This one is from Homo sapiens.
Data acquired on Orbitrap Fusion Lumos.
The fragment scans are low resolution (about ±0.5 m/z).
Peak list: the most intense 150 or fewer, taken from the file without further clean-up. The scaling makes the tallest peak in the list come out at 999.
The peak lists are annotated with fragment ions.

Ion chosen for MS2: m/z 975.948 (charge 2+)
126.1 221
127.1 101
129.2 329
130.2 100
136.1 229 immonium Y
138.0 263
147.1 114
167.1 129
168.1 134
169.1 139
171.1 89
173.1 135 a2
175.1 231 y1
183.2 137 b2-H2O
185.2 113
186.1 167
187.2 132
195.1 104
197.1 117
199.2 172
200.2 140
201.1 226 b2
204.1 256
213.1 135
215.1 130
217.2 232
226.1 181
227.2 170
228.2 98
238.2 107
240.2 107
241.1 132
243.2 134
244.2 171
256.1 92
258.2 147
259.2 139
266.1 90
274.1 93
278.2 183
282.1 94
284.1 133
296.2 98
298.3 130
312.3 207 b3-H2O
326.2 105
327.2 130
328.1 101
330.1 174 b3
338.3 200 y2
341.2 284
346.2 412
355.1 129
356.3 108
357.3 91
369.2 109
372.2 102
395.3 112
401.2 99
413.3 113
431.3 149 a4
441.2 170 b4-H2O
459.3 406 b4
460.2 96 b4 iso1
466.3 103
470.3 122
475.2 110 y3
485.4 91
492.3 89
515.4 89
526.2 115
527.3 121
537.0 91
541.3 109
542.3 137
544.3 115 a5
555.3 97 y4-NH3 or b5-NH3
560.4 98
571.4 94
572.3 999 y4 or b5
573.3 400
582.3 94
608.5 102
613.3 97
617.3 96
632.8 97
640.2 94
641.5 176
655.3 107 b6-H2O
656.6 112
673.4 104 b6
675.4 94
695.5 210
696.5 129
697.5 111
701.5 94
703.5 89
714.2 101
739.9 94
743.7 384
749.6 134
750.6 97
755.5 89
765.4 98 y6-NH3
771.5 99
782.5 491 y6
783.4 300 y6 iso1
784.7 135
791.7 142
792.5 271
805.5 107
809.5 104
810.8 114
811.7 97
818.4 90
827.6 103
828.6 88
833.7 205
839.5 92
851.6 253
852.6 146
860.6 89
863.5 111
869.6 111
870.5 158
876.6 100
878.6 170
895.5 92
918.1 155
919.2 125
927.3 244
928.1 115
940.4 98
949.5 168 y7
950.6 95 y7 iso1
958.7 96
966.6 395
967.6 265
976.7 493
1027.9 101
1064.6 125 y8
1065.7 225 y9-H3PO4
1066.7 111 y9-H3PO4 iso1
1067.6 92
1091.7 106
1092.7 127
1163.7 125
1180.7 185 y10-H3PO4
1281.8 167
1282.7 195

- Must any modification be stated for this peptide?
  Yep: phosphorylation on S10.

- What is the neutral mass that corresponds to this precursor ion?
  Applying (m/z − 1.00728) × 2 yields 1949.881 Da.

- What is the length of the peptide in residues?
  16 residues in total.

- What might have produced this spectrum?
  1. ISEELTDVDS(ph)PLPHYR	confident

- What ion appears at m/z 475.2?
  At m/z 475.2 the ion is y3, which denotes the last 3 residues (HYR), charge 1+.

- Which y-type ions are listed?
  y1, y2, y3, y6, y7 and y8.

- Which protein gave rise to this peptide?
  Ermin (ERMN, Q8TAM6), residues 29 to 44.

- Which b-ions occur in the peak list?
  b2, b3, b4 and b6.